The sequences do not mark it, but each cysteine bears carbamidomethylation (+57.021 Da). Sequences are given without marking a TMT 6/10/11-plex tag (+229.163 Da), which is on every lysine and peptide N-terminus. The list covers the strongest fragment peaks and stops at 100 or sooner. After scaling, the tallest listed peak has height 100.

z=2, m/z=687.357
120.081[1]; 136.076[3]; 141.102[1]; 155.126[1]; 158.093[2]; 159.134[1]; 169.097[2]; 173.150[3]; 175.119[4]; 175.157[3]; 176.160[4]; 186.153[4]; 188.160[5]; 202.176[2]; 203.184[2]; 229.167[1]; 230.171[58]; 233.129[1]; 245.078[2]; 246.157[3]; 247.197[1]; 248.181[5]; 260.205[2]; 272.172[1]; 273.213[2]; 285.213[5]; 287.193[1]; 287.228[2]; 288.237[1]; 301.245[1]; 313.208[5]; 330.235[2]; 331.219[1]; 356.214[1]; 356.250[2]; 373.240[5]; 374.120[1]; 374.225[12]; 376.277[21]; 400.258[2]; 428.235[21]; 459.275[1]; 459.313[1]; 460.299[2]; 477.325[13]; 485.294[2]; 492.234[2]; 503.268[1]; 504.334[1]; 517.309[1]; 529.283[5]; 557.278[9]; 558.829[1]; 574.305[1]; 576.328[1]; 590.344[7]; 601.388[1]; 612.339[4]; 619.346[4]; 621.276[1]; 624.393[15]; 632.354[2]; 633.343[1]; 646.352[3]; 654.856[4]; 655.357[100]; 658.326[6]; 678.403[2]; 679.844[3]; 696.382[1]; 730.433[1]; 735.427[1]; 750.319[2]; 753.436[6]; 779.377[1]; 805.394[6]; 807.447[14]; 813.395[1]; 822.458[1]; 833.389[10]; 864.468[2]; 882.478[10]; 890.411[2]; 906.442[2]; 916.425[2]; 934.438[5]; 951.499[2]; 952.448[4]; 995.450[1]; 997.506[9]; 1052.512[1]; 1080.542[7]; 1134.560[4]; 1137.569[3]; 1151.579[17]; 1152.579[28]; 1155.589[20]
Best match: M[+15.9949]DEEFTK
Probability correct: 0.99
Next best: none in contention
Theoretical neutral mass: 1372.6950 Da
Matched intensity: 52%
Cleavages seen: 6 of 6
Protein: Eukaryotic translation initiation factor 3 subunit C (Eif3c, Q8R1B4)
Organism: Mus musculus
Fragment matches: 376.277 = y1, 477.325 = y2, 624.393 = y3, 753.436 = y4, 882.478 = y5, 997.506 = y6, 492.234 = b2, 621.276 = b3, 750.319 = b4, 459.313 = y2-H2O, 460.299 = y2-NH3, 735.427 = y4-H2O, 864.468 = y5-H2O, 428.235 = b2-CH4SO, 557.278 = b3-CH4SO, 833.389 = b5-CH4SO, 934.438 = b6-CH4SO, 655.357 = parent-CH4SO 2+, 120.081 = immonium F, 230.171 = whole tag

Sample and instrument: Taxon: Mus musculus. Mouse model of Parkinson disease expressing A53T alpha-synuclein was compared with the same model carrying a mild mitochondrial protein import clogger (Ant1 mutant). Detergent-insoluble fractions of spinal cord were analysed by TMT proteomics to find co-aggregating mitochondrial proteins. Sample conditions: material: spinal cord, Triton X-100 insoluble fraction; extract: 0.5% Triton X-100 insoluble fraction. enzyme=trypsin. Data were collected on Orbitrap Fusion Lumos.